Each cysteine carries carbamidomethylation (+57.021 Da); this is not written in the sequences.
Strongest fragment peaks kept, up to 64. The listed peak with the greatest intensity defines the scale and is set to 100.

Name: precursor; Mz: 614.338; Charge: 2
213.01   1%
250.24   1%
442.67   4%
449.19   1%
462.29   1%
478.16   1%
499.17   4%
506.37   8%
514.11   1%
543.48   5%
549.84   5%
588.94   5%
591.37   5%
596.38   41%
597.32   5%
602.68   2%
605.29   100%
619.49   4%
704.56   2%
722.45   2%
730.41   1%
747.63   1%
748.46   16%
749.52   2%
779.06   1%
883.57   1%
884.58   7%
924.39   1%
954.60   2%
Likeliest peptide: ETIK[+8.0142]EIGYTR[+10.0083]
Est. probability: 99%
Molecular formula: C41[13C]12H88N8[15N]6O18
Monoisotopic mass: 1226.6626 Da
Matched intensity: 68%
Bonds covered: 5 of 9
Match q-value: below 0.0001
Protein match: S-adenosylmethionine synthase (metK, A6QHX0)
Location: 73-82
Measured neutral mass: 1226.661 Da
Stretches of unproven order: T2-I3, G7-R10
Peak annotations:
  442.67 y7++
  506.37 y4+
  549.84 y9++
  591.37 b5-H2O+
  605.29 prec-H2O++
  619.49 y5+
  704.56 b6-H2O+
  722.45 b6+
  730.41 y6-H2O+
  748.46 y6+
  749.52 y6+ iso1
  884.58 y7+

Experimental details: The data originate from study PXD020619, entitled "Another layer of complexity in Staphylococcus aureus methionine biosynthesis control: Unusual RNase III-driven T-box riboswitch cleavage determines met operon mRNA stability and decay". Taxonomy: Staphylococcus aureus subsp. aureus str. Newman. The sample: strain: Newman; material: cells; medium: chemically defined medium without methionine; treatment: methionine addition after methionine deprivation; dose: 10 mM methionine. Protease for the digest: trypsin. The fragment scans are low resolution (about ±0.5 m/z).